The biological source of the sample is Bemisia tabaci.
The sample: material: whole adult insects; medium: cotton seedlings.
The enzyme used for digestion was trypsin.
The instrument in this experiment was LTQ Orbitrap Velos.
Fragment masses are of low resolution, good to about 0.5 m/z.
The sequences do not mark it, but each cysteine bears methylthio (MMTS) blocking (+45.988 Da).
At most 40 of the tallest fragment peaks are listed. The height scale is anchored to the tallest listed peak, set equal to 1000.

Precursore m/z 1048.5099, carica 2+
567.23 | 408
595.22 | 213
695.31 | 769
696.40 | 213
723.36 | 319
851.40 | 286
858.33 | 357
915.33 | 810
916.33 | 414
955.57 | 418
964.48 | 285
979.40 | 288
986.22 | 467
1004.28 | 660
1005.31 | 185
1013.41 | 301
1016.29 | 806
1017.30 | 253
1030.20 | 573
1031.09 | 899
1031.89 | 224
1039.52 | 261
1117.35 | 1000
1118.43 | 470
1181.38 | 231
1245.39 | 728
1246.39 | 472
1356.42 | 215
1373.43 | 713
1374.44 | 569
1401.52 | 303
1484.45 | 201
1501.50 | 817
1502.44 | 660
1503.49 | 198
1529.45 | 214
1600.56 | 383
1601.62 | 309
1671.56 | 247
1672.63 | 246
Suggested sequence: APQQAVQQQTTGYQYTQR (0.99)
Calculated mass: 2095.0083 Da
Cleavages seen: 12 of 17
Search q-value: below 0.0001
Species: Bemisia tabaci
Stretches of unproven order: A1-P2, Y15-R18
Peaks accounted for:
567.23 | 408 "y4"
595.22 | 213 "b6"
695.31 | 769 "y5"
696.40 | 213 "y5 isotope"
723.36 | 319 "b7"
851.40 | 286 "b8"
858.33 | 357 "y6"
915.33 | 810 "y7"
916.33 | 414 "y7 isotope"
955.57 | 418 "none"
964.48 | 285 "y16^2+"
979.40 | 288 "b9"
986.22 | 467 "none"
1004.28 | 660 "none"
1005.31 | 185 "none"
1013.41 | 301 "none"
1016.29 | 806 "y8"
1017.30 | 253 "y8 isotope"
1030.20 | 573 "none"
1031.09 | 899 "none"
1031.89 | 224 "none"
1039.52 | 261 "p-H2O^2+"
1117.35 | 1000 "y9"
1118.43 | 470 "y9 isotope"
1181.38 | 231 "b11"
1245.39 | 728 "y10"
1246.39 | 472 "y10 isotope"
1356.42 | 215 "y11-NH3"
1373.43 | 713 "y11"
1374.44 | 569 "y11 isotope"
1401.52 | 303 "b13"
1484.45 | 201 "y12-NH3"
1501.50 | 817 "y12"
1502.44 | 660 "y12 isotope"
1503.49 | 198 "none"
1529.45 | 214 "b14"
1600.56 | 383 "y13"
1601.62 | 309 "y13 isotope"
1671.56 | 247 "y14"
1672.63 | 246 "y14 isotope"